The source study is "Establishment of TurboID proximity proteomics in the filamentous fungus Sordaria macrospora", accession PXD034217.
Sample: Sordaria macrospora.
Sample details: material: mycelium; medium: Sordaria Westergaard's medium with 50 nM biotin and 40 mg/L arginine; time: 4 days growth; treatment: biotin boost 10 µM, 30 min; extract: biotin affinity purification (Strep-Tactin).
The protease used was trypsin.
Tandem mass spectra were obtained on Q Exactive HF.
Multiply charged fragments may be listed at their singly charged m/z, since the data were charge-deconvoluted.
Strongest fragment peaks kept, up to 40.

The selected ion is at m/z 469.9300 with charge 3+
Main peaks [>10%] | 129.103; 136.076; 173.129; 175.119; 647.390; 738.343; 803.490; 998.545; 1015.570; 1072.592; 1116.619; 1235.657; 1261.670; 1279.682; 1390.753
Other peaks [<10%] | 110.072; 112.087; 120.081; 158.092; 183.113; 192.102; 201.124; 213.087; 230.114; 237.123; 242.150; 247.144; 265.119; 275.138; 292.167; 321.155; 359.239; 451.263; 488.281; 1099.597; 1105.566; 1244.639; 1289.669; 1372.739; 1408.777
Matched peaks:
y1	175.119
y3	451.263
y5	647.390
y6	803.490
y8	1015.570
y9	1116.619
y10	1279.682
b2	292.167
y1-17	158.092
y2-17	321.155
y8-17	998.545
y9-17	1099.597
y10-18	1261.670
b2-17	275.138
b4-17(2+)	237.123
internal PD	213.087
internal YT	265.119
imm. R-17	112.087
imm. Y	136.076
Call: KYTPDRPVLYR (prob. 0.99)
Theoretical neutral mass: 1406.7670 Da | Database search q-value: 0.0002 | Observed mass: 1406.768 Da | Order not fixed by the main ion series: P4-D5, P7-V8, L9-Y10